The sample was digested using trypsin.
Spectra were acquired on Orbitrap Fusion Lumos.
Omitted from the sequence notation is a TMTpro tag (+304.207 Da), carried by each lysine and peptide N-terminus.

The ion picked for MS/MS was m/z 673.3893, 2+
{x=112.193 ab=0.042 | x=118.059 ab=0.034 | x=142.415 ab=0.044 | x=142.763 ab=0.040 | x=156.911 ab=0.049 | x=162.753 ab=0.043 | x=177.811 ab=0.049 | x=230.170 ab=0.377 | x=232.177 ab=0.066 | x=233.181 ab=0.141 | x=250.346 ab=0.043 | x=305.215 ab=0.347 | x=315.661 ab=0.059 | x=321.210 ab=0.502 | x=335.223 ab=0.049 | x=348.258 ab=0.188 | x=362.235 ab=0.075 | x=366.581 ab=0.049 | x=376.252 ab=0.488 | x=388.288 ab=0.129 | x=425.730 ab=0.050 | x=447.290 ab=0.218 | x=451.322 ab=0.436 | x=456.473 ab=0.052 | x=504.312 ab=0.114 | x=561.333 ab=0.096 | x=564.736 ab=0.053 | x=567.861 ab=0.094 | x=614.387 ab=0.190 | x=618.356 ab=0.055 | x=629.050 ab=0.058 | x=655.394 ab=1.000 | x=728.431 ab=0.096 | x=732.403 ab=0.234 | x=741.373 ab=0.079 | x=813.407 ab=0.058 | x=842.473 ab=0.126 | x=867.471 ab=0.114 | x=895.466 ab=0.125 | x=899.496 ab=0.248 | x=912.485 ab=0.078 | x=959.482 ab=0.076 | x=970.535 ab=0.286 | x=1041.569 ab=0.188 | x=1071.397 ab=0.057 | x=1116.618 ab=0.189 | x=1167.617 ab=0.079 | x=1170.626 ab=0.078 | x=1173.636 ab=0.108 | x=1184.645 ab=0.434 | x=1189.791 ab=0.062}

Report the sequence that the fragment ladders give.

Charge 2+ and m/z 673.3893 put the neutral mass of the precursor at 1344.764 Da.

y-ion ladder, read starting at the C-terminus, from H2O plus a proton (19.018):
y1 451.322: +432.304 = K(+304.21)
y2 614.387: +163.065 = Y
y3 728.431: +114.044 = N
y 842.473: +114.042 = maybe N, or G + G
y 899.496: +57.023 = G
y 970.535: +71.039 = A
The whole peptide (MH+) lies 375.24 above the last y ion, matching A with the terminal +304.21

b series, N-terminal end first, starting from the mass of a proton (1.007):
b1 376.252: +375.245 = A with the terminal +304.21
b2 447.290: +71.038 = A
b3 504.312: +57.022 = G
b4 561.333: +57.021 = G
b5 618.356: +57.023 = G
b6 732.403: +114.047 = N
b7 895.466: +163.063 = Y
From the last b ion up to MH+ less water: 432.29 = K(+304.21)

Peptide match AAGGGNYK; calc. mass 1344.765 Da.

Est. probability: 0.99
Identified fragments: {"y_1": 451.322, "y_2": 614.387, "y_3": 728.431, "y_5": 842.473, "y_6": 899.496, "y_7": 970.535, "b_1": 376.252, "b_2": 447.290, "b_3": 504.312, "b_4": 561.333, "b_5": 618.356, "b_6": 732.403, "b_7": 895.466, "a_1": 348.258, "a_7": 867.471, "intact tag": 305.215}